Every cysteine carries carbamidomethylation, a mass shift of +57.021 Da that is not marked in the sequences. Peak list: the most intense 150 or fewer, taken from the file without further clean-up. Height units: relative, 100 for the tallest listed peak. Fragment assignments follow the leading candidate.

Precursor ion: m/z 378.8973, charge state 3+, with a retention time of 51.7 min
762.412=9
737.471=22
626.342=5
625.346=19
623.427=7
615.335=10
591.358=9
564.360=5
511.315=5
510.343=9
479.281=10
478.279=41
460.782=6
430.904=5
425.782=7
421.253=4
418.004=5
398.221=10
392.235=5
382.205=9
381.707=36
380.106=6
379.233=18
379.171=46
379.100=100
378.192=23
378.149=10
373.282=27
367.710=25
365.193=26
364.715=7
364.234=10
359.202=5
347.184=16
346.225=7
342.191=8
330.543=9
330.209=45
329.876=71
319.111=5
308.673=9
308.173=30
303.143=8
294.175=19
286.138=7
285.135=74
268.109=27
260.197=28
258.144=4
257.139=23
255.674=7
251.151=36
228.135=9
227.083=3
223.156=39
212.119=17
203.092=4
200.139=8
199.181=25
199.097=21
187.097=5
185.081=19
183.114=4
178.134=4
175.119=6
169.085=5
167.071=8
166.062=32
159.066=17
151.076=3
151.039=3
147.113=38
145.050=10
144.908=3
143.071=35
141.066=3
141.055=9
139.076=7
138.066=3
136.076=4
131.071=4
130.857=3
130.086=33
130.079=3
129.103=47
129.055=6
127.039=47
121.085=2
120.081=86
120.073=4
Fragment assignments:
120.081: imm(F)
121.085: imm(F) iso1
129.103: y1-H2O
130.086: y1-NH3
143.071: b2++
147.113: y1
255.674: y4++
257.139: a2
258.144: a2 iso1
260.197: y2
285.135: b2
286.138: b2 iso1
329.876: y8+++
330.209: y8+++ iso1
330.543: y8+++ iso2
364.234: int IHI
365.193: int HIN
373.282: y3
381.707: b6++
382.205: b6++ iso1
398.221: b3
425.782: y7++
478.279: int HINI
479.281: int HINI iso1
510.343: y4
623.427: y5
625.346: b5
737.471: y6
762.412: b6
Peptide: FHINIHILK
Conf.: confident
Modified residues: none; Molecular formula: C55H87N15O11; Calculated mass: 1133.6709 Da; Intensity explained: 48%; Species: Homo sapiens; Measured neutral mass: 1133.670 Da; Order not shown by the fragments: none

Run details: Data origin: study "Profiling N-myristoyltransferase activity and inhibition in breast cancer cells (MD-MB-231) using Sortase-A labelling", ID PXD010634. The sample was obtained from Homo sapiens. The study tests sortase A (SrtA) labelling of free N-terminal glycine proteins in whole-cell lysates as a readout of N-myristoyltransferase (NMT) inhibition. These runs come from the substrate-specificity experiment: lysates of MDA-MB-231 cells treated with the NMT inhibitor IMP-1088 were split and incubated with or without SrtA and biotinylated depsipeptide, then biotinylated peptides were enriched and identified. Sample conditions: strain: MDA-MB-231; material: cell lysate; treatment: IMP-1088 (NMT inhibitor); dose: 100 nM; time: 24 h; medium: low-glucose DMEM with 10% FBS; extract: no SrtA control, biotin peptide enrichment. Cleavage enzyme: trypsin. Note that the data were acquired on Q Exactive with HCD fragmentation.